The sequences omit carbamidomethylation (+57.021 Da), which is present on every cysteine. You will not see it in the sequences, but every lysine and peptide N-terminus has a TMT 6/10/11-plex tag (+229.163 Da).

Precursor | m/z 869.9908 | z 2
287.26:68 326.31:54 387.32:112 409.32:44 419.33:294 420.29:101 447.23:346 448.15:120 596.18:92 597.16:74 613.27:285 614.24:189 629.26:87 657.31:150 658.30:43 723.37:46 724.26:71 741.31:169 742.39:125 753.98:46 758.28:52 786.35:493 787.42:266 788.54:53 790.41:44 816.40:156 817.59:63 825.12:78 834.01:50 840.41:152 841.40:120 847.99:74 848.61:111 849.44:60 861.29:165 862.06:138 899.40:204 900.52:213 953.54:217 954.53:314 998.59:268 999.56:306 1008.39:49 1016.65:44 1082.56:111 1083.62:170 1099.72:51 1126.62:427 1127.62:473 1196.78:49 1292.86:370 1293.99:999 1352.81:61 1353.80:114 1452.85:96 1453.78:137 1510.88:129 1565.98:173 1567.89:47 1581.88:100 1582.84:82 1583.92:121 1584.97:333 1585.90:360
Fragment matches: 387.32 -> y3+ +VLR, 613.27 -> y5+ +PE, 741.31 -> y6+ +Q, 840.41 -> y7+ +V, 953.54 -> y8+ +L, 1082.56 -> y9+ +E, 1292.86 -> y11+ +PI, 1452.85 -> y12+ +C, 287.26 -> b1+ +G, 447.23 -> b2+ +C, 657.31 -> b4+ +PI, 786.35 -> b5+ +E, 899.40 -> b6+ +L, 998.59 -> b7+ +V, 1126.62 -> b8+ +Q, 1352.81 -> b10+ +PE, 723.37 -> y6-H2O+, 419.33 -> a2+, 629.26 -> a4+, 758.28 -> a5+, 448.15 -> b2+ M+1, 658.30 -> b4+ M+1, 787.42 -> b5+ M+1
Plausible peptides:
* GCPIELVQPEVLR - almost certain
Precursor error: +1.2 ppm
Protein match: 40S ribosomal protein S16-1 (PAPYR_5594, A0ABQ8UHB8)
Protein positions: 34-46
Species: Paratrimastix pyriformis
Observed mass: 1737.967 Da

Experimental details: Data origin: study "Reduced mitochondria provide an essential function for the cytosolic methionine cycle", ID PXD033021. The sample under study is from Paratrimastix pyriformis. Conditions of this sample: material: cells; tmt channels: differential centrifugation subcellular fractions (LOPIT). The sample was digested using trypsin. The peptide ions were fragmented by CID; the mass spectrometer was Orbitrap Fusion. Fragments were measured at unit resolution, so match them within 0.5 m/z.